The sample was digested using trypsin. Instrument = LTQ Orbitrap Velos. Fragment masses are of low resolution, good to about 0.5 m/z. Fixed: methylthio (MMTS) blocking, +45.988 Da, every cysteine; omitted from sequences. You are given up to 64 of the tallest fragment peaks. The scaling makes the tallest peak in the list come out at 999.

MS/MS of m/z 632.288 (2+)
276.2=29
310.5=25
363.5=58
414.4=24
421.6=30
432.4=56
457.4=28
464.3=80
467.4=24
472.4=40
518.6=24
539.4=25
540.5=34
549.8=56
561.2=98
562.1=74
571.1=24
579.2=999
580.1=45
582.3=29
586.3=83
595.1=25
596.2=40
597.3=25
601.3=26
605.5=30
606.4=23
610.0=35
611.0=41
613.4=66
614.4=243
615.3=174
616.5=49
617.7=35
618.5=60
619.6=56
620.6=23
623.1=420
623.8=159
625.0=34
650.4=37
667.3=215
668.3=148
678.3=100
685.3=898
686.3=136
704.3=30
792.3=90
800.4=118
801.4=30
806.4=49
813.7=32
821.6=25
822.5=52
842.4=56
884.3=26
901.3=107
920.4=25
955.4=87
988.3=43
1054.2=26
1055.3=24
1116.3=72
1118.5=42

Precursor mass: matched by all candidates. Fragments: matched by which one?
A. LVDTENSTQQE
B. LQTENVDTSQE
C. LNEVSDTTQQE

B - LQTENVDTSQE.

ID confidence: secure, 99%
Interpreted peaks: {"579.2": "y5", "685.3": "b6", "623.1": "prec-H2O++", "667.3": "b6-H2O", "686.3": "b6 isotope", "800.4": "b7", "901.3": "b8", "678.3": "y6", "561.2": "y5-H2O", "792.3": "y7", "586.3": "b5", "464.3": "y4", "580.1": "y5 isotope", "801.4": "b7 isotope", "276.2": "y2", "884.3": "b8-NH3"}